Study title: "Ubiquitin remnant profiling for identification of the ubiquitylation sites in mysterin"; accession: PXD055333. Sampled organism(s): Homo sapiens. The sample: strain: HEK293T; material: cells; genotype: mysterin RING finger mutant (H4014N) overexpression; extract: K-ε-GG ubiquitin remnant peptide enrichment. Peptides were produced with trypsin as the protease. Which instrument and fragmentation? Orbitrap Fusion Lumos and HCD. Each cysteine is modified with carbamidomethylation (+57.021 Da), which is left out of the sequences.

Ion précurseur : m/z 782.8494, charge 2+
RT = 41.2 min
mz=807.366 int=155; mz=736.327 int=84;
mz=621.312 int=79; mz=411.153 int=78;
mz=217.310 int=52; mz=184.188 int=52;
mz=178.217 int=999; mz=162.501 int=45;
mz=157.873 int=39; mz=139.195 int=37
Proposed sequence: (pyro)-QESTSK(gg)ADLNCSK
Match confidence: 90%
Theoretical neutral mass: 1563.6835 Da | From protein: ORC ubiquitin ligase 1 (OBI1, Q5W0B1) | Protein positions: 328-340 | Protein's organism: Homo sapiens
Peak identities:
mz=807.366 int=155 y(7); mz=736.327 int=84 y(6);
mz=621.312 int=79 y(5); mz=411.153 int=78 b(4)-H2O;
mz=217.310 int=52 unassigned; mz=184.188 int=52 unassigned;
mz=178.217 int=999 unassigned; mz=162.501 int=45 unassigned;
mz=157.873 int=39 unassigned; mz=139.195 int=37 unassigned